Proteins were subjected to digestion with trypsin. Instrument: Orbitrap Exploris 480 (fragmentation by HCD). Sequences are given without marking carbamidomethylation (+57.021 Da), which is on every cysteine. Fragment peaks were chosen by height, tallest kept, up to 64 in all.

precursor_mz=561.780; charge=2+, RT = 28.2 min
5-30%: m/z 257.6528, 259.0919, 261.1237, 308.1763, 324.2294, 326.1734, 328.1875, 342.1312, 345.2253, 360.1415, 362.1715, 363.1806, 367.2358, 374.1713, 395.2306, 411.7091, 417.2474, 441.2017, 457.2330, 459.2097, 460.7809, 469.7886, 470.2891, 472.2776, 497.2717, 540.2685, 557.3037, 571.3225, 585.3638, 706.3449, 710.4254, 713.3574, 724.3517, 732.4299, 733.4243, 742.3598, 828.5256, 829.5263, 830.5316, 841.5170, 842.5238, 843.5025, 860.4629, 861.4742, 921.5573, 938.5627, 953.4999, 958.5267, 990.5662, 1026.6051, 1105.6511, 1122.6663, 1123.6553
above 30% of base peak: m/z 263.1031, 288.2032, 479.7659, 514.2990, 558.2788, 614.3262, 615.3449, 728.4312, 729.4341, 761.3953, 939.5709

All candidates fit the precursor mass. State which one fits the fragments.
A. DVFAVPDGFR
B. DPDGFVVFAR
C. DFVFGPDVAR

Which one? C, DFVFGPDVAR. The number of matched b and y ions is 2 for A, 0 for B and 7 for C.

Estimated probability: 99%
Peak annotations:
* 263.10 = b2
* 345.23 = y3
* 362.17 = b3
* 557.30 = y5
* 614.33 = y6
* 761.40 = y7
* 860.46 = y8